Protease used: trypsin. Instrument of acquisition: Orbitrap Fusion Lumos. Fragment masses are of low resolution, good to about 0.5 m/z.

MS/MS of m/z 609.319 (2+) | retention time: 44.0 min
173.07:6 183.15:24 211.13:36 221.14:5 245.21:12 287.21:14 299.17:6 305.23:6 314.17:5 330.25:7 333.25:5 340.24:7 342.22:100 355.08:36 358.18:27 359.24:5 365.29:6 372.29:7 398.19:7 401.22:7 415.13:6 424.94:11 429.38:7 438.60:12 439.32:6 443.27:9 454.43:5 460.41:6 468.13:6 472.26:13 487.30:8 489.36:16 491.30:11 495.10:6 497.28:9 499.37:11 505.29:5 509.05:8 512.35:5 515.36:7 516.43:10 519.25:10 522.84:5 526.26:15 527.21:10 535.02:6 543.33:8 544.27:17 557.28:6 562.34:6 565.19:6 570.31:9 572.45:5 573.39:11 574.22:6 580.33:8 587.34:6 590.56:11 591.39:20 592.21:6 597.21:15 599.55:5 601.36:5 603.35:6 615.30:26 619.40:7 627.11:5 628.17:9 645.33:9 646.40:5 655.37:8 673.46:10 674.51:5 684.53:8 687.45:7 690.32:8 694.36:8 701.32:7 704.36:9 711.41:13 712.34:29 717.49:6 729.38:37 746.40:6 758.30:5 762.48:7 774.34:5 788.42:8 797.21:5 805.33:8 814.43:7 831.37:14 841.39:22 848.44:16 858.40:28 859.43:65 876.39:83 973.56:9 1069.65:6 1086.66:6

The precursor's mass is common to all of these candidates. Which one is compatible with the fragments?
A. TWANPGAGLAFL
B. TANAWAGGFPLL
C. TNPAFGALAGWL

Candidate B. How many b and y ions does each candidate match? 6 for A, 14 for B and 2 for C.

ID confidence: near certain, 99%
Fragment annotation: 173.07 b2 | 245.21 y2 | 287.21 b3 | 330.25 a4 | 340.24 b4-H2O | 342.22 y3 | 358.18 b4 | 359.24 b4 13C | 472.26 y4-NH3 | 489.36 y4 | 526.26 b5-H2O | 544.27 b5 | 587.34 a6 | 597.21 b6-H2O | 603.35 y6 | 615.30 b6 | 655.37 b7-NH3 | 701.32 a8 | 711.41 b8-H2O | 712.34 b8-NH3 | 729.38 b8 | 848.44 a9 | 858.40 b9-H2O | 859.43 b9-NH3 | 876.39 b9 | 973.56 b10 | 1086.66 b11